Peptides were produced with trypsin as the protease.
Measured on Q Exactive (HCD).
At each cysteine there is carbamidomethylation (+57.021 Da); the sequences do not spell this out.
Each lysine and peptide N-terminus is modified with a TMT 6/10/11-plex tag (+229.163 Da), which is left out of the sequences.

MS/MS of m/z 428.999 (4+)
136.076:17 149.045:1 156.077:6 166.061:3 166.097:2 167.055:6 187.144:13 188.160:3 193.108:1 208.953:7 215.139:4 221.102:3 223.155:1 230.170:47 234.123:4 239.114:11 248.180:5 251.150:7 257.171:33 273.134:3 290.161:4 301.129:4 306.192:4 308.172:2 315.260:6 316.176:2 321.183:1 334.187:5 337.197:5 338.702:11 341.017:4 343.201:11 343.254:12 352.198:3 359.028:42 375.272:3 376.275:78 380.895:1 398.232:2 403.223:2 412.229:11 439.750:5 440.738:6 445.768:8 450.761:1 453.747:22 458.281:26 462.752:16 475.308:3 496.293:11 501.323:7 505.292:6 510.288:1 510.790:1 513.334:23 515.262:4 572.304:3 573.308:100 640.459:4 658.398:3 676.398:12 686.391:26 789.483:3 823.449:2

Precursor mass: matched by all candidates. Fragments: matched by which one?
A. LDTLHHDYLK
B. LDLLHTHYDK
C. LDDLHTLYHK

Option C: LDDLHTLYHK.

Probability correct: 99%
Fragment ions: y1 (376.275); y2 (513.334); y2²⁺ (257.171); y3 (676.398); y3²⁺ (338.702); y4 (789.483); y5²⁺ (445.768); y6³⁺ (343.201); y7³⁺ (380.895); b1 (343.254); b2 (458.281); b3 (573.308); b4 (686.391); b5 (823.449); b5²⁺ (412.229); b6²⁺ (462.752); y6-H2O²⁺ (505.292); b5-H2O²⁺ (403.223); b6-H2O²⁺ (453.747); b7-H2O²⁺ (510.288); a1 (315.260); a4 (658.398); TL-CO internal (187.144); TL internal (215.139); HT-H2O internal (221.102); LH-CO internal (223.155); HT internal (239.114); LH internal (251.150); YH-CO internal (273.134); YH internal (301.129); LHT-H2O internal (334.187); LHT internal (352.198); HTLY internal (515.262); immonium Y (136.076); cleaved tag (230.170); b7-H2O²⁺+i (510.790)